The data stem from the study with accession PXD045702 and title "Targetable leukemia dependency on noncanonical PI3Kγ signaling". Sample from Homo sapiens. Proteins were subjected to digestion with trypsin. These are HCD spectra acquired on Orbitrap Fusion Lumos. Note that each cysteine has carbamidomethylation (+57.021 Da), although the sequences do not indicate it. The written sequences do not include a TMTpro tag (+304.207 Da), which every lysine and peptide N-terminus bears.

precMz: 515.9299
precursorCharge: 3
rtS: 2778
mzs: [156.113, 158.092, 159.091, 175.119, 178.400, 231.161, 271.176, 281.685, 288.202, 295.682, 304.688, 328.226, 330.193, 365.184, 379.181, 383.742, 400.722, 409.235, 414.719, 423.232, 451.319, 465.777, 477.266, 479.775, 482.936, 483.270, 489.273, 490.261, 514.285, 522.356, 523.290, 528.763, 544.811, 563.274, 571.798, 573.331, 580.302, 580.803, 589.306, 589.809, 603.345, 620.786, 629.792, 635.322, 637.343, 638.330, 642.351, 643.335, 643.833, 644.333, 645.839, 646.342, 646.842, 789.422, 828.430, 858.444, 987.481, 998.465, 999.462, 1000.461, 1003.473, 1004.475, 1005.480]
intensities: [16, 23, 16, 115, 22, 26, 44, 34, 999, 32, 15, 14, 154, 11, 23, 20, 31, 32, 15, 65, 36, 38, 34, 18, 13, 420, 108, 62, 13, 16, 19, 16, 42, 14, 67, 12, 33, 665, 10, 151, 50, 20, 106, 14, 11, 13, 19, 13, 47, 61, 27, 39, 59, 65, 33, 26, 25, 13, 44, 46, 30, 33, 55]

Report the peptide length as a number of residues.
Length: 9 residues.

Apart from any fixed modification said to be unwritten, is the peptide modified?
Yes. On the peptide: phosphorylation on S3.

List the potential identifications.
RES[+79.9663]WISDIR
P(correct): 99%

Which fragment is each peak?
175.119 y1
288.202 y2
490.261 y4
603.345 y5
789.422 y6
231.161 b1(2+)
295.682 b2(2+)
379.181 b3(2+)
528.763 b5(2+)
629.792 b7(2+)
158.092 y1-17
271.176 y2-17
858.444 y7-98
987.481 y8-98
573.331 b2-17
330.193 b3-98(2+)
423.232 b4-98(2+)
479.775 b5-98(2+)
523.290 b6-98(2+)
563.274 b6-18(2+)
580.803 b7-98(2+)
620.786 b7-18(2+)
637.343 b8-98(2+)
483.270 parent-98(3+)
159.091 W immonium

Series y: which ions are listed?
y1, y2, y4, y5 and y6.